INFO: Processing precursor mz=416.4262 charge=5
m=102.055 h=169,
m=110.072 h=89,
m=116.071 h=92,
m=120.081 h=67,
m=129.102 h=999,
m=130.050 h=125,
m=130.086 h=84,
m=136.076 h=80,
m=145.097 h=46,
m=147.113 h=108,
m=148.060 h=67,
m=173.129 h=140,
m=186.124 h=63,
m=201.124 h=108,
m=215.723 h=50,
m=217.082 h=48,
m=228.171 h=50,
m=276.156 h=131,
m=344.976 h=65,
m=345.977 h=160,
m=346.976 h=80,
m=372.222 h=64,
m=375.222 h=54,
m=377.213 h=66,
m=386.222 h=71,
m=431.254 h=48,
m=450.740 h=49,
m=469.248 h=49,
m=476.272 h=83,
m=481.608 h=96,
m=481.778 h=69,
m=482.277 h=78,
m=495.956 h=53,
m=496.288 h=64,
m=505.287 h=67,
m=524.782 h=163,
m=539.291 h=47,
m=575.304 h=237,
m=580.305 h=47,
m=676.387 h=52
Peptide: KEGGKATVETDTGKTVTVKE [firm]
Modifications: none
Chemical formula: C87H152N24O34
Error: +2.1 ppm
Share of listed intensity explained: 26%
Bonds covered: 10 of 19
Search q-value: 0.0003
Neutral mass: 2077.095 Da
Peak annotations:
148.060  y1
276.156  y2
375.222  y3
476.272  y4
676.387  y6
431.254  y8^2
481.778  y9^2
539.291  y10^2
386.222  b8^2
450.740  b9^2
130.050  y1-H2O
482.277  b5-H2O
377.213  b8-H2O^2
102.055  imm(E)

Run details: Sample source (organism): Siniperca chuatsi. The study profiles the peptidome of Chouguiyu, a traditional fermented mandarin fish, after 0, 4 and 8 days of fermentation, with three samples per time point. It aims to identify ACE inhibitory peptides, their precursor proteins, and the microbes whose proteases may form them. Recorded for this sample: material: fermented fish (Chouguiyu); treatment: spontaneous fermentation; time: 8 days fermentation; extract: peptide extract (0.01 M HCl, ethanol deproteinised). No protease digestion was performed before the peptides were measured. Note that the data were acquired on Q Exactive HF with HCD fragmentation.